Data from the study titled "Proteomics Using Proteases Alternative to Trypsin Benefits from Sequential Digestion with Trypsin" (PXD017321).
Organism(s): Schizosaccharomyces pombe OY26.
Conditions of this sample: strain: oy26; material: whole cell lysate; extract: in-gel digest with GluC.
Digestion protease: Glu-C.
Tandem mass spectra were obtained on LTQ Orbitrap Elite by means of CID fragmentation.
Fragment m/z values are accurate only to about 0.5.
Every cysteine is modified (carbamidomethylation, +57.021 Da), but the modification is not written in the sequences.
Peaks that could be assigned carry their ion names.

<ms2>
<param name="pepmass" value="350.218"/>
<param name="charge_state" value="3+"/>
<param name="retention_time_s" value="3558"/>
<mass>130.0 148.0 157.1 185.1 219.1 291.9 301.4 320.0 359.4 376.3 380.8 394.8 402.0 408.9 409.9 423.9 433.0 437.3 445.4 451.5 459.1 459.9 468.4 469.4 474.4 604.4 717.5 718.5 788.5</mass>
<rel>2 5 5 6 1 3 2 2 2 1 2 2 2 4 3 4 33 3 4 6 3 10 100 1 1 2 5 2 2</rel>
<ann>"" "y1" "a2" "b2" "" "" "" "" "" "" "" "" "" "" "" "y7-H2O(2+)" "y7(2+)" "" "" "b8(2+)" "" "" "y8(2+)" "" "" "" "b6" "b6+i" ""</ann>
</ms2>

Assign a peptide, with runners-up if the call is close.
IALKKYLAE (confident)

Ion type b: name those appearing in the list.
b2, b6 and b8.

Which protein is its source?
Probable phosphatase SPAC5H10.03 (SPAC5H10.03, Q09676), residues 73 to 81.